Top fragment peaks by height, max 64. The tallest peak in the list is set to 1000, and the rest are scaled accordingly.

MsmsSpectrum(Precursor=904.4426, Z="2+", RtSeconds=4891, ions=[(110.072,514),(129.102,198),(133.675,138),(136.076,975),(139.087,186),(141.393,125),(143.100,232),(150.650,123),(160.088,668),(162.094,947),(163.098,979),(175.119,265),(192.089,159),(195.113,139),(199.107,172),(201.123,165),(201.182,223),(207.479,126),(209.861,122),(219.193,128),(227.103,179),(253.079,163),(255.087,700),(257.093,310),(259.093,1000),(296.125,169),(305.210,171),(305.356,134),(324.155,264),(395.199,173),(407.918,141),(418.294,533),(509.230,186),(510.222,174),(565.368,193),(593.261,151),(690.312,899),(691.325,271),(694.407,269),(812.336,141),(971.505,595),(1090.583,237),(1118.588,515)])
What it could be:
  (itraq8)-LFEYGGFPPEANY: 0.99
Calculated mass: 1806.8772 Da
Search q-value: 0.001
Source protein: Serine/threonine-protein phosphatase PP1-beta catalytic subunit (PPP1CB, P62140)
Measured neutral mass: 1806.871 Da
Order taken from the database: Y4-G6, P9-A11, N12-Y13
Ions assigned:
imm(Y): 136.076
y6: 690.312
b6: 971.505
b1: 418.294
b7: 1118.588
b3: 694.407
int(PPE): 324.155
b2: 565.368
y2: 296.125
y5: 593.261

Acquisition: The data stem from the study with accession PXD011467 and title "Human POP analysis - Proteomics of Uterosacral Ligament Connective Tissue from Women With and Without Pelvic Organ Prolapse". Source species: Homo sapiens. Recorded for this sample: material: uterosacral ligament connective tissue. Enzyme used for proteolysis: trypsin. Tandem mass spectra were obtained on Q Exactive.